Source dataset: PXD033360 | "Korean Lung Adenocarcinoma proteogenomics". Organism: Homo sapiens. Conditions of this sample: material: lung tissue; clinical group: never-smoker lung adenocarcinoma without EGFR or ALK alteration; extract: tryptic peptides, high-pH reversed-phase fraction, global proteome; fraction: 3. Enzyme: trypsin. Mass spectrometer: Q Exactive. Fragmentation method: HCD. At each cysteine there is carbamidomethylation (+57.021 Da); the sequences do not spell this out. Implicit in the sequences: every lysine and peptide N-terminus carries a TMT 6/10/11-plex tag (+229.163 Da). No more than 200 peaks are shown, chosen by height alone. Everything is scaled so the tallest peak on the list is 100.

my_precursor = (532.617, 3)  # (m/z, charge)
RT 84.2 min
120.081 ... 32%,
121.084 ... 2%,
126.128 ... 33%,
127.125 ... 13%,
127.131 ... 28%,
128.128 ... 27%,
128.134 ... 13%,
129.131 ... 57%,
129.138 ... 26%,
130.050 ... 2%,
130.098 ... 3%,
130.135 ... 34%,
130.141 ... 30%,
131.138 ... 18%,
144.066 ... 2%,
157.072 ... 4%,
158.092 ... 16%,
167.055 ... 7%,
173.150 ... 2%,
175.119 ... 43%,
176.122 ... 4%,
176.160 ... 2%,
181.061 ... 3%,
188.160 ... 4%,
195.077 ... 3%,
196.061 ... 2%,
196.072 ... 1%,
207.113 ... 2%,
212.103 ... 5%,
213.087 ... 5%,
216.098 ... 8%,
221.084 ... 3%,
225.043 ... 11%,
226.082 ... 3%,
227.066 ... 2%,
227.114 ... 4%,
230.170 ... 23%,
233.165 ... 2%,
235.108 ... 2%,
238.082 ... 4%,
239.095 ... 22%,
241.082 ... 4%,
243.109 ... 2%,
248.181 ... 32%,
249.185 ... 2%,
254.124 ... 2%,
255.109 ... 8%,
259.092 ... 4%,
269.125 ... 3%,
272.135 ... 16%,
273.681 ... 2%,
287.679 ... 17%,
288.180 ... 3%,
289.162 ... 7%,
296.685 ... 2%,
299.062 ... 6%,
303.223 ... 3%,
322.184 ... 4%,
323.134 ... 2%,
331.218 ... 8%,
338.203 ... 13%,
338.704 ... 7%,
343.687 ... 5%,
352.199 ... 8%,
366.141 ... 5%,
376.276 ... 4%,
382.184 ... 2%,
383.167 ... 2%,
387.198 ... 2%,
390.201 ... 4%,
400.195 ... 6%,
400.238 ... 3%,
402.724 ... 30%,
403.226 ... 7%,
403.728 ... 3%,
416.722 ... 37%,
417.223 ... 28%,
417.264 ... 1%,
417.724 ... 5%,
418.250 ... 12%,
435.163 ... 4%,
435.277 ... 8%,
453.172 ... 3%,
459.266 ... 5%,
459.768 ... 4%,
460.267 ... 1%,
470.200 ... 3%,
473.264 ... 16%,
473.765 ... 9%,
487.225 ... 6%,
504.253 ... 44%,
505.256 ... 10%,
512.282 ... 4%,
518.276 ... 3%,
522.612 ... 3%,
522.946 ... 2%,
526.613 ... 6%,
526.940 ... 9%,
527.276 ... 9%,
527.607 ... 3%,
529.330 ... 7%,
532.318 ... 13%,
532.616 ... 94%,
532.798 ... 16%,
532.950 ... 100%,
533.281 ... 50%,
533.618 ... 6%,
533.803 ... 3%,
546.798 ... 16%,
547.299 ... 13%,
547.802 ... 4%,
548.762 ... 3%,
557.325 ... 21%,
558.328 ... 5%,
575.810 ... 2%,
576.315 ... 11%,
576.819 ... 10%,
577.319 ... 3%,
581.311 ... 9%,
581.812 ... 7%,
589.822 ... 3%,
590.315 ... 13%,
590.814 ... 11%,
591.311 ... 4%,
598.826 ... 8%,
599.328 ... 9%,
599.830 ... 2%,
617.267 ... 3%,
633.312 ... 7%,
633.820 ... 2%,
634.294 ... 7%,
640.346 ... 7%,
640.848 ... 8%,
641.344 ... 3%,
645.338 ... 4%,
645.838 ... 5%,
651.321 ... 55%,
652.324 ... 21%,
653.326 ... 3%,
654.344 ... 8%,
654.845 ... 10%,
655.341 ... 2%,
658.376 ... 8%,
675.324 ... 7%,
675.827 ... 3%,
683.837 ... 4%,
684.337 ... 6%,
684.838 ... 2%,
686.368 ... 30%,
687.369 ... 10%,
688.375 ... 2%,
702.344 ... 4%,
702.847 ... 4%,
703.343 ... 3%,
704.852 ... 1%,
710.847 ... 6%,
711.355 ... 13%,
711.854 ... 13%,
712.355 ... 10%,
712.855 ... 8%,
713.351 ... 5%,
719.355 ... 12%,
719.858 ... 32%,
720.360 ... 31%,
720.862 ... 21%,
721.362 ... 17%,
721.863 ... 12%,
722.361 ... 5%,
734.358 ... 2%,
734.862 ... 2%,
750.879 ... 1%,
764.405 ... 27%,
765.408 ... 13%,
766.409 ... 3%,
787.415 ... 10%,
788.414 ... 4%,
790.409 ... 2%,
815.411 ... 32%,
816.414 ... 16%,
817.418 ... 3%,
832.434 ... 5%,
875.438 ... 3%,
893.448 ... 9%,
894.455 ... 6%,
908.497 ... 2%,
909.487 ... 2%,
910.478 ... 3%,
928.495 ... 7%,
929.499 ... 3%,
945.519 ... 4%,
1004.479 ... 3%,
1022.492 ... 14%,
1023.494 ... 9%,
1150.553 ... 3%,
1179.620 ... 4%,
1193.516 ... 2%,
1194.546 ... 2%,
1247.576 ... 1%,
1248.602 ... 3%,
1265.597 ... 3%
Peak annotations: imm. F (120.08) | imm. F M+1 (121.08) | tag reporter (126.13) | tag reporter (127.13) | tag reporter (127.13) | tag reporter (128.13) | tag reporter (128.13) | tag reporter (129.13) | tag reporter (129.14) | tag reporter (130.14) | tag reporter (130.14) | tag reporter (131.14) | y1-NH3 (158.09) | y1 (175.12) | y1 M+1 (176.12) | FS-CO internal (207.11) | SQ internal (216.10) | whole tag (230.17) | FS internal (235.11) | EE-H2O internal (241.08) | QN internal (243.11) | EE internal (259.09) | y2-NH3 (272.14) | b3^2 (287.68) | b3^2 M+1 (288.18) | y2 (289.16) | a1 (303.22) | b1 (331.22) | b4-NH3^2 (343.69) | b4^2 (352.20) | EIF internal (390.20) | y3-NH3 (400.20) | b2-H2O (400.24) | b5^2 (416.72) | b5^2 M+1 (417.22) | b5^2 M+2 (417.72) | b2 (418.25) | b6^2 (473.26) | b6^2 M+1 (473.77) | y4-NH3 (487.23) | y4 (504.25) | y4 M+1 (505.26) | p-H2O^3 (526.61) | p-NH3^3 (526.94) | p-NH3^3 M+1 (527.28) | p-NH3^3 M+2 (527.61) | p^3 (532.62) | p^3 M+1 (532.95) | p^3 M+2 (533.28) | p^3 M+3 (533.62) | b7^2 (546.80) | b7^2 M+1 (547.30) | b7^2 M+2 (547.80) | b3-NH3 (557.33) | b3-NH3 M+1 (558.33) | b8-H2O^2 (581.31) | b8-H2O^2 M+1 (581.81) | b8^2 (590.32) | b8^2 M+1 (590.81) | b8^2 M+2 (591.31) | y10^2 (633.31) | y5-NH3 (634.29) | b9-H2O^2 (645.34) | b9-H2O^2 M+1 (645.84) | y5 (651.32) | y5 M+1 (652.32) | y5 M+2 (653.33) | b9^2 (654.34) | b9^2 M+1 (654.85) | b9^2 M+2 (655.34) | b4-NH3 (686.37) | b4-NH3 M+1 (687.37) | b4-NH3 M+2 (688.38) | b10-NH3^2 (702.85) | b10-NH3^2 M+1 (703.34) | y6 (764.41) | y6 M+1 (765.41) | y6 M+2 (766.41) | b5-NH3 (815.41) | b5-NH3 M+1 (816.41) | b5-NH3 M+2 (817.42) | b5 (832.43) | y7-H2O (875.44) | y7 (893.45) | y7 M+1 (894.46) | b6-NH3 (928.50) | b6-NH3 M+1 (929.50) | b6 (945.52) | y8-H2O (1004.48) | y8 (1022.49) | y8 M+1 (1023.49) | b8 (1179.62) | y10-NH3 (1248.60)
Potential peptides:
#1 TSREEIFSQNR (secure, 99%)
Mods: only the fixed ones | Chemical formula: C64[13C]4H111N20[15N]O23 | Share of listed intensity explained: 68% | Bond coverage: 10 of 10 | Source protein: Myosin-14 (MYH14, Q7Z406) | Residues: 1683-1693 | Organism: Homo sapiens | Residues the ladder does not order: none